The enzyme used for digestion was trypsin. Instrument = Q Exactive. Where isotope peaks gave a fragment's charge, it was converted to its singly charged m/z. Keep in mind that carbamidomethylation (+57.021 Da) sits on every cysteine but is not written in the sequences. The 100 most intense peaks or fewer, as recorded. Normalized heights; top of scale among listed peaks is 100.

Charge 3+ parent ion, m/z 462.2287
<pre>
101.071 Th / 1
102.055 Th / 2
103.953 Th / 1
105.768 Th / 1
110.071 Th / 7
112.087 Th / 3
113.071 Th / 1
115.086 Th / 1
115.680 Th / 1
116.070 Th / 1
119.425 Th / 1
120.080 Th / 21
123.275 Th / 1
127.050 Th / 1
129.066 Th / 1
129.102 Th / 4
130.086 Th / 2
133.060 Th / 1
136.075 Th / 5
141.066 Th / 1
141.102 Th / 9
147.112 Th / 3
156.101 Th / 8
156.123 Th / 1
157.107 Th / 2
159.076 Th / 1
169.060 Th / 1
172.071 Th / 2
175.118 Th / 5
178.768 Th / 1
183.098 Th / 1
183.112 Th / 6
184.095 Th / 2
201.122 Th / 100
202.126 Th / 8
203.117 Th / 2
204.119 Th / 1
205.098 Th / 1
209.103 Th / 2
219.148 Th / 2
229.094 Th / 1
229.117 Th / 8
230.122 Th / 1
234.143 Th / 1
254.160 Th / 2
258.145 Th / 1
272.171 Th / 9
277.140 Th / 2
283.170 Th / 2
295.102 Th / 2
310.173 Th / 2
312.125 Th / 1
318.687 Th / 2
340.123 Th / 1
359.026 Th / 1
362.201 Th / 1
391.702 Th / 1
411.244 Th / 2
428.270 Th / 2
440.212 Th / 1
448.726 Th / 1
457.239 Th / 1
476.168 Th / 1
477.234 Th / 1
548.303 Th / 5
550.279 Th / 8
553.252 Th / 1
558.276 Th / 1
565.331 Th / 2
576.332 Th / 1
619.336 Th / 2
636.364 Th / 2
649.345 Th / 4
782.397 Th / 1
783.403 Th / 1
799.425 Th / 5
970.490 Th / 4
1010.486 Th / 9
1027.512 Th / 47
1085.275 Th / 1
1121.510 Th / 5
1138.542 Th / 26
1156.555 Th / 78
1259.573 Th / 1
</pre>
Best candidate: DIEGGNYAHRPR
Posterior probability: 0.99
Not ruled out: none close
Elemental formula: C58H89N21O19
Monoisotopic mass: 1383.6644 Da
Explained intensity: 76%
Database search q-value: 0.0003
Observed mass: 1383.664 Da
Peak assignments:
201.122 a2+
1156.555 y10+
1027.512 y9+
1138.542 y10-H2O+
272.171 y2+
1010.486 y9-NH3+
229.117 b2+
202.126 a2+ isotope
110.071 immonium H
175.118 y1+
548.303 y4-NH3+
136.075 immonium Y
799.425 y6+
970.490 y8+
112.087 immonium R-NH3
157.107 y1-H2O+
318.687 y5++
619.336 y5-NH3+
411.244 y3-NH3+
428.270 y3+
172.071 internal GN
565.331 y4+
102.055 immonium E
254.160 y2-H2O+
283.170 y4++
636.364 y5+
310.173 y5-NH3++
209.103 internal AH
229.094 internal GGN
448.726 y7-NH3++
477.234 y8-NH3++
782.397 y6-NH3+
230.122 b2+ isotope
391.702 y6-NH3++
457.239 y7++